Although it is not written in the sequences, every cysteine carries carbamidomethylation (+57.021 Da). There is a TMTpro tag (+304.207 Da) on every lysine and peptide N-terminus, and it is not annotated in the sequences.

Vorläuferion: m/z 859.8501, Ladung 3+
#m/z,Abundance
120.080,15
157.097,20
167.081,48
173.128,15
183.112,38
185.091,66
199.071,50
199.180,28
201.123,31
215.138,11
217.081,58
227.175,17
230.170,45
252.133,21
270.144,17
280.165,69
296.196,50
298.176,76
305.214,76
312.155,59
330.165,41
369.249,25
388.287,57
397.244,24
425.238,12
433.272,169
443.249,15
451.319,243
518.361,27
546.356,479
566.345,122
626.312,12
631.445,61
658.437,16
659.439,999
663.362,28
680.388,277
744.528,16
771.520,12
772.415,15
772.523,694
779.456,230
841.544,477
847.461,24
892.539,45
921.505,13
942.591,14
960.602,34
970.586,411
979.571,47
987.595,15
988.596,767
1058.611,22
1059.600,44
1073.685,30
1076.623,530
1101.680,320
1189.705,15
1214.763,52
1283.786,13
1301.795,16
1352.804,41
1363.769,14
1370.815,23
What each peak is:
y1 +K: 451.319
y2 +D: 566.345
y3 +N: 680.388
y4 +V: 779.456
y5 +I: 892.539
y6 +S: 979.571
y7 +P: 1076.623
y8 +L: 1189.705
y10 +SS: 1363.769
b1 +Q: 433.272
b2 +I: 546.356
b3 +I: 659.439
b4 +I: 772.523
b6 +SE: 988.596
b7 +I: 1101.680
b8 +I: 1214.763
b9 +S: 1301.795
y3-NH3: 663.362
y7-H2O: 1058.611
y7-NH3: 1059.600
b5-H2O: 841.544
b6-H2O: 970.586
b9-H2O: 1283.786
b10-H2O: 1370.815
a2: 518.361
a3: 631.445
a4: 744.528
a6: 960.602
a7: 1073.685
int PS-CO: 157.097
int PS-H2O: 167.081
int IS-CO: 173.128
int IS-H2O: 183.112
int PS: 185.091
int SE-H2O: 199.071
int II-CO: 199.180
int IS: 201.123
int SE: 217.081
int II: 227.175
int SLP-H2O: 280.165
int SLP: 298.176
int ISE-H2O: 312.155
int ISE: 330.165
int PSIV: 397.244
int IISE: 443.249
int PSIVND: 626.312
whole tag: 305.214
Best candidate: QIIISEIISSLPSIVNDK
Probability: 99%
Modified residues: only the fixed ones; Elemental formula: C104[13C]14H203N23[15N]4O35; Monoisotopic mass: 2576.5286 Da; Precursor mass error: -0.1 ppm; Organism: Mus musculus; Observed mass: 2576.528 Da; Order taken from the database: S5-E6

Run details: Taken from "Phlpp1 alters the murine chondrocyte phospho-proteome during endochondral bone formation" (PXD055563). Origin (species): Mus musculus. Sample details: material: chondrocytes; extract: total protein (unenriched); fraction: 11. Proteolytic enzyme: trypsin. The instrument used was Orbitrap Fusion Lumos.